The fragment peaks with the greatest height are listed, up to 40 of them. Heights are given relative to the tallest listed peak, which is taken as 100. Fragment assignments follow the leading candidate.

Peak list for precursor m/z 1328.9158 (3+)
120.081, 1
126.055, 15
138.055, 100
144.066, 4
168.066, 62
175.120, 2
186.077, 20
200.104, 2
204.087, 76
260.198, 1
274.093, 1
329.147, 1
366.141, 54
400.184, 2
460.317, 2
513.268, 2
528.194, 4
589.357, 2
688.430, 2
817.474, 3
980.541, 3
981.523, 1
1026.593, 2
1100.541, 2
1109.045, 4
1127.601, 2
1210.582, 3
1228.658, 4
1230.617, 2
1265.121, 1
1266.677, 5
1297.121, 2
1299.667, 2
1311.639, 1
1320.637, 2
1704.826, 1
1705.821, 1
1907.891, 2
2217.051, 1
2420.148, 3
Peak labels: no assignments
ID: no peptide assigned
Measured neutral mass: 3983.726 Da

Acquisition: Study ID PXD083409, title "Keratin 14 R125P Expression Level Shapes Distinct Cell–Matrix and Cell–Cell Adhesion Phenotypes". Taxonomy: Homo sapiens. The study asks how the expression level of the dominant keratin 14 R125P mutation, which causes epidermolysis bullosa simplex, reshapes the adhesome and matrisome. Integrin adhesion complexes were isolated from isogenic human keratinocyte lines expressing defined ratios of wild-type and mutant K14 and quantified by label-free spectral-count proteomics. Conditions of this sample: material: integrin adhesion complexes from keratinocytes; time: 72 h culture; extract: DTBP-crosslinked integrin adhesion complex isolation, in-gel trypsin digestion. The digestion used trypsin. Spectra from Q Exactive HF.